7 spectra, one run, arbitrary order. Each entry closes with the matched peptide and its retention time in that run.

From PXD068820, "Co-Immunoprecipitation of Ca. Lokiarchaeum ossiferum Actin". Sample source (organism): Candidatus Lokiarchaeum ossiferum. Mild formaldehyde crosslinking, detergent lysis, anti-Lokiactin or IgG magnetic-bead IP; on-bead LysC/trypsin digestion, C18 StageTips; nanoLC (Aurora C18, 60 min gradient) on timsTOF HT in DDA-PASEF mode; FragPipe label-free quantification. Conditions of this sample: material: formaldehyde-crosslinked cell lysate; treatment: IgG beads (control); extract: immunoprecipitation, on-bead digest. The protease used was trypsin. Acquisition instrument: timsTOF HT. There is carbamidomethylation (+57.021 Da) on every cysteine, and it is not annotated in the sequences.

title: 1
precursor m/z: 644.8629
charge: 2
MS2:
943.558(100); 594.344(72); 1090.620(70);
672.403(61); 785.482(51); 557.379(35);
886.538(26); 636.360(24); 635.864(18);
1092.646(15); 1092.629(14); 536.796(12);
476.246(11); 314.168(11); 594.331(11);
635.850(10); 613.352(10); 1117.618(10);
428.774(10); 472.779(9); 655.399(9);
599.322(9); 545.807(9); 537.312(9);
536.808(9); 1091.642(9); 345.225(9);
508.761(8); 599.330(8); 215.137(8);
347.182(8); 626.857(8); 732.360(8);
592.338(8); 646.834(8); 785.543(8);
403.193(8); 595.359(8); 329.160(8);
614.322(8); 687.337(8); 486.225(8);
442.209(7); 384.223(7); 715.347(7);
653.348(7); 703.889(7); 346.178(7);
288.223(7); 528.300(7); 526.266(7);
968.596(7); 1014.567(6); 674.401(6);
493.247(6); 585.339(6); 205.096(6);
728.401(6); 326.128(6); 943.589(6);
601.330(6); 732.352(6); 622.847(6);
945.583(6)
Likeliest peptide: TPFGTIDLVLGR (near certain)
What each peak is:
y9 943.558
y11++ 594.344
y10 1090.620
y6 672.403
y7 785.482
y5 557.379
y8 886.538
parent-NH3++ 636.360
parent-H2O++ 635.864
b6-H2O 599.322
y10++ 545.807
y10-NH3++ 537.312
y10-H2O++ 536.808
y3 345.225
internal TI 215.137
b4 403.193
b3 346.178
y11-H2O++ 585.339
internal FG 205.096
b7 732.352
Recorded at 58.0 min

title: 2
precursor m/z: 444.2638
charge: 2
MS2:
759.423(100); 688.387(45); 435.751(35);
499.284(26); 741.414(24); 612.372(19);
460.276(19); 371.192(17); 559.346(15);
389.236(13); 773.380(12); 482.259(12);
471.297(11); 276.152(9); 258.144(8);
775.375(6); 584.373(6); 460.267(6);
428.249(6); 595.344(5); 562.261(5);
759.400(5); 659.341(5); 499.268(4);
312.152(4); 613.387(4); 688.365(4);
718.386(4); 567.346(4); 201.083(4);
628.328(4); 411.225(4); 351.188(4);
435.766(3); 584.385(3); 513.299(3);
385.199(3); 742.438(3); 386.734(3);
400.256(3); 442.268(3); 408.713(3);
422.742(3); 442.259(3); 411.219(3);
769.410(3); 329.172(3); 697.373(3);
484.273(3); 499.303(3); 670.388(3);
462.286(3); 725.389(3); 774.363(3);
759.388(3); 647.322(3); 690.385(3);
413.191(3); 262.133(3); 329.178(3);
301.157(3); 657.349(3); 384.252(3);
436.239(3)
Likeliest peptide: KAEVALEK (near certain)
What each peak is:
y7 759.423
y6 688.387
parent-NH3++ 435.751
b5 499.284
b7 741.414
b6 612.372
y4 460.276
internal AEVA 371.192
y5 559.346
y3 389.236
b5-NH3 482.259
y2 276.152
y2-H2O 258.144
a6 584.373
b4 428.249
b6-NH3 595.344
b3-NH3 312.152
b4-NH3 411.225
a4 400.256
y4-H2O 442.268
b3 329.178
Recorded at 16.5 min

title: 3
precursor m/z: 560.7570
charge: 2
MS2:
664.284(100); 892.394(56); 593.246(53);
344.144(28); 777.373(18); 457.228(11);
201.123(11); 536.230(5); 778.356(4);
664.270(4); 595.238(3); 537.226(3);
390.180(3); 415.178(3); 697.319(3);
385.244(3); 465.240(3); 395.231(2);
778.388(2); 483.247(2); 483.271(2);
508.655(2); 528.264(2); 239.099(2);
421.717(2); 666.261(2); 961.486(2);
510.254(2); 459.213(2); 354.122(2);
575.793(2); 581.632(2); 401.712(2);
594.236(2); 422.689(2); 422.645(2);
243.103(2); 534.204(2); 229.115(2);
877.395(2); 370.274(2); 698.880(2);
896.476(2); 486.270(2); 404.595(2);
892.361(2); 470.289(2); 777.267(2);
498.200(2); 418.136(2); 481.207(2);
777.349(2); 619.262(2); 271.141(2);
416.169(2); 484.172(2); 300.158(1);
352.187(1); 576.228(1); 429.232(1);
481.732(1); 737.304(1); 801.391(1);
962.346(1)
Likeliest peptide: DIDIAGNCSR (near certain)
What each peak is:
y6 664.284
y8 892.394
y5 593.246
b3 344.144
y7 777.373
b4 457.228
a2 201.123
y4 536.230
b5 528.264
b5-H2O 510.254
b2 229.115
internal DIA 300.158
y5-NH3 576.228
a4 429.232
Recorded at 26.6 min

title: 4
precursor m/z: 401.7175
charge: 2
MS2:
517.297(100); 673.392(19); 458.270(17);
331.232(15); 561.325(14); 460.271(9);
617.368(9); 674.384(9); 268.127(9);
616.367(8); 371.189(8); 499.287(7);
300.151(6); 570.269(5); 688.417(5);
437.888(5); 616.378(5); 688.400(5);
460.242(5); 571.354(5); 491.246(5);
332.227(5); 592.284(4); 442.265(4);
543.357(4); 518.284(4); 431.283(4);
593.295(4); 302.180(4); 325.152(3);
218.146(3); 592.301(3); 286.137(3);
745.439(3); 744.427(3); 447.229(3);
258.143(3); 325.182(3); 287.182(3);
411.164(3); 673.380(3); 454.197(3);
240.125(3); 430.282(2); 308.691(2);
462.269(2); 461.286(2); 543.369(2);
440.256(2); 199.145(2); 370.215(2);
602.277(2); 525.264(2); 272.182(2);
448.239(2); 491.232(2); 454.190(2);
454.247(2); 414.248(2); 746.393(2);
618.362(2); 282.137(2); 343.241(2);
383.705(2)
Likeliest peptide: EGVGELAK (near certain)
What each peak is:
y5 517.297
y7 673.392
y3 331.232
y4 460.271
b3-H2O 268.127
y6 616.367
internal GELA 371.189
y5-H2O 499.287
y4-H2O 442.265
b4-H2O 325.152
y2 218.146
b3 286.137
a3 258.143
y6++ 308.691
b5-H2O 454.190
Recorded at 21.9 min

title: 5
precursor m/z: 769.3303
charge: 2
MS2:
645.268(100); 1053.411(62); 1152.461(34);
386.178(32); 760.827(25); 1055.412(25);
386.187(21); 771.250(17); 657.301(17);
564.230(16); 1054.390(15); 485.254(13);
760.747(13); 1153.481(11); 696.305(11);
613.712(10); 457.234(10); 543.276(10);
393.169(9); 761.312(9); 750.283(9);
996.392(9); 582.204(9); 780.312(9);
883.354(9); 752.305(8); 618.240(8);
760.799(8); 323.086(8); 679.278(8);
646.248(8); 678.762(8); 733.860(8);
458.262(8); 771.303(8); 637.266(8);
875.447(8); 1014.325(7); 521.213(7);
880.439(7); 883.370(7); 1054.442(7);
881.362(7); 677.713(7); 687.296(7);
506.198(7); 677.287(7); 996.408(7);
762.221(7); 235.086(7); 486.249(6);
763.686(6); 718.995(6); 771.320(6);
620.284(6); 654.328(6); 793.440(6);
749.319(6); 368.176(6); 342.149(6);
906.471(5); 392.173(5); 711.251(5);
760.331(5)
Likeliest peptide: FTHVGDTCVECGR (near certain)
What each peak is:
y11++ 645.268
y9 1053.411
y10 1152.461
parent-NH3++ 760.827
b3 386.187
b6 657.301
b4 485.254
y8 996.392
y6 780.312
y4 521.213
y7 881.362
y5 620.284
b3-H2O 368.176
y3 392.173
parent-H2O++ 760.331
Recorded at 23.5 min

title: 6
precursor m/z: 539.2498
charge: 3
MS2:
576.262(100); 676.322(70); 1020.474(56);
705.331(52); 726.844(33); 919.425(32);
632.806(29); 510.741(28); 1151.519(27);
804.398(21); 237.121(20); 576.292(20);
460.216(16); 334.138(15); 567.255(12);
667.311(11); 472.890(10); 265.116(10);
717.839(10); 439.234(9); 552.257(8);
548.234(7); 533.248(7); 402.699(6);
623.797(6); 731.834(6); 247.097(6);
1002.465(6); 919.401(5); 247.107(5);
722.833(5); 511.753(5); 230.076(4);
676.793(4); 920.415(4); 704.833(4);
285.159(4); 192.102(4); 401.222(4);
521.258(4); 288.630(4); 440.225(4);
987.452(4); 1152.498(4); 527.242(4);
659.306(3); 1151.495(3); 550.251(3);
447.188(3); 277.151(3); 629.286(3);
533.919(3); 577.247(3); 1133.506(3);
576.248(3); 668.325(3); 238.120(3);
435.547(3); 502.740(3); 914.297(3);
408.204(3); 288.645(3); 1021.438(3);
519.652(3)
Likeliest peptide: YTSIMTDVEHYTR (near certain)
What each peak is:
y9++ 576.262
y11++ 676.322
y8 1020.474
y5 705.331
y12++ 726.844
y7 919.425
y10++ 632.806
y8++ 510.741
y9 1151.519
y6 804.398
a2 237.121
y4 576.292
y7++ 460.216
b3-H2O 334.138
y9-H2O++ 567.255
y11-H2O++ 667.311
b2 265.116
y12-H2O++ 717.839
y3 439.234
parent-H2O+++ 533.248
y6++ 402.699
y10-H2O++ 623.797
y8-H2O 1002.465
b2-H2O 247.107
internal MTDV 447.188
y9-H2O 1133.506
y4++ 288.645
Recorded at 42.2 min

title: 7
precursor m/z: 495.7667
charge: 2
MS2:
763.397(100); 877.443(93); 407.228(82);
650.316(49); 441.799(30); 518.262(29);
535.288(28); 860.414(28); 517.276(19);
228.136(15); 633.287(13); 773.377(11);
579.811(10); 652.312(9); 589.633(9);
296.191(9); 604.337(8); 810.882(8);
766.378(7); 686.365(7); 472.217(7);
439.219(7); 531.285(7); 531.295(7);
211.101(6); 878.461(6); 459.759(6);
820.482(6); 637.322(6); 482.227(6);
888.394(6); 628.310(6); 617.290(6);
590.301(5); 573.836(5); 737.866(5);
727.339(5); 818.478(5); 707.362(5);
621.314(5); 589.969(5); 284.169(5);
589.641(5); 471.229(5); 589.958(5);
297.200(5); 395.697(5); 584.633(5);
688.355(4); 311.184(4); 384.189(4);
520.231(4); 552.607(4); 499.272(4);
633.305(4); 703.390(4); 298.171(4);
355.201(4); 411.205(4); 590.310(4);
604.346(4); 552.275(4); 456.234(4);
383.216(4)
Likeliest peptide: LNIDQPYK (near certain)
What each peak is:
y6 763.397
y7 877.443
y3 407.228
y5 650.316
y4-NH3 518.262
y4 535.288
y7-NH3 860.414
y4-H2O 517.276
b2 228.136
y5-NH3 633.287
y7++ 439.219
Recorded at 30.0 min